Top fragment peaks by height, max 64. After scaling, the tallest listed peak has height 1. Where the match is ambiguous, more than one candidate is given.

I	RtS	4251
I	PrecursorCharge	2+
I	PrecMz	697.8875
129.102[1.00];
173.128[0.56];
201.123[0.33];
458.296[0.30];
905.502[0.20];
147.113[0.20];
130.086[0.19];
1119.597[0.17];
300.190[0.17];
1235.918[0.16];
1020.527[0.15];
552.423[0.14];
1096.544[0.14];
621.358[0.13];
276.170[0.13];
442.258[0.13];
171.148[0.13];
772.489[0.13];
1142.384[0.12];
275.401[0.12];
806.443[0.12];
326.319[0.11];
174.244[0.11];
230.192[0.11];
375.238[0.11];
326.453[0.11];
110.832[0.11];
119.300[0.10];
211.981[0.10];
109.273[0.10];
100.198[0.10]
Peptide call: FKVDVGQYPTIK
Conf.: high, 99%
Precursor error: -0.1 ppm
Protein: Maleylacetoacetate isomerase (GSTZ1, A0A671U9Y0)
Observed mass: 1393.760 Da
Interpreted peaks: 129.102 (y1-18), 130.086 (y1-17), 147.113 (y1), 276.170 (b2), 375.238 (b3), 458.296 (y4), 621.358 (y5), 806.443 (y7), 905.502 (y8), 1020.527 (y9), 1119.597 (y10)

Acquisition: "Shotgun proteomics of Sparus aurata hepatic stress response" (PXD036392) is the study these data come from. Sample source (organism): Sparus aurata. Label-free shotgun proteomics of gilthead seabream liver to characterise the hepatic stress response. Three separate trials (overcrowding, repeated net handling with air exposure, and hypoxia) each compared a control group with a challenged group in triplicate tanks, with two fish sampled per tank. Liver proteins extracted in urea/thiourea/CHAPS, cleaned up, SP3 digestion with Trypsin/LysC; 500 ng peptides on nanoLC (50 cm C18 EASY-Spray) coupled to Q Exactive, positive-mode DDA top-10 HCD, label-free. Protease for the digest: trypsin. The spectra were recorded on Q Exactive.